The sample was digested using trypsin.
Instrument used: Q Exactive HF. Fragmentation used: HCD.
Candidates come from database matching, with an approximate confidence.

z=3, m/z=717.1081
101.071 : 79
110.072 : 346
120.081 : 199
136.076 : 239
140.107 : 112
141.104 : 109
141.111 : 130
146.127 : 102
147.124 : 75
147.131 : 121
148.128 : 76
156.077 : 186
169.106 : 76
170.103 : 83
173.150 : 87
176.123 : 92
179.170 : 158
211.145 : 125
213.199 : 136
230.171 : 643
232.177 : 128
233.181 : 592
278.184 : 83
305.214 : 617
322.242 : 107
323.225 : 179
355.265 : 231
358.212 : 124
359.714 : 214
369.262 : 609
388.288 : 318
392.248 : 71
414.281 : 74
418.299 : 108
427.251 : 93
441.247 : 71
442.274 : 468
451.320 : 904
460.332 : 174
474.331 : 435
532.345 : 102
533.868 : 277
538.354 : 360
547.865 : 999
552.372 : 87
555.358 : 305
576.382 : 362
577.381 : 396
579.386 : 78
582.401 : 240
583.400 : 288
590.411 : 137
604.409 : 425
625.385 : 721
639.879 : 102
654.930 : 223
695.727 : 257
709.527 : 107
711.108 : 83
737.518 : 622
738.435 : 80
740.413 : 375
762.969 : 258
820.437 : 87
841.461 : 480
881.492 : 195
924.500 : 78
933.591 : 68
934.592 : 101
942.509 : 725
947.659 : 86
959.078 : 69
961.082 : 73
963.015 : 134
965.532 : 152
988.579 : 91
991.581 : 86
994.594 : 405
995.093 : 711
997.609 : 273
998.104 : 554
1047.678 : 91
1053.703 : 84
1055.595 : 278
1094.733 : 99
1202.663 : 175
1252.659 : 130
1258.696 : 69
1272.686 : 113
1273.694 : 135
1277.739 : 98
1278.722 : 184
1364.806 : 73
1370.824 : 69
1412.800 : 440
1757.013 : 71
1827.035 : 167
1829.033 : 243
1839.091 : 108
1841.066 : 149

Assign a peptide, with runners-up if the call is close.
[+304.2071]-K[+304.2071]PLFITTDSSK[+304.2071] [very strong, 99%]

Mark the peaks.
547.865 is b4++; 451.320 is y1; 942.509 is y6; 625.385 is y3; 737.518 is b1; 305.214 is cleaved tag; 369.262 is b1++; 841.461 is y5; 1412.800 is y10; 474.331 is b3++; 604.409 is b5++; 740.413 is y4; 538.354 is y2; 1055.595 is y7; 762.969 is b8++; 654.930 is b6++; 120.081 is immonium F; 1202.663 is y8; 358.212 is int(PLF); 709.527 is a1; 1094.733 is b4; 947.659 is b3; 711.108 is parent-H2O+++; 924.500 is y6-H2O

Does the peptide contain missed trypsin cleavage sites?
None.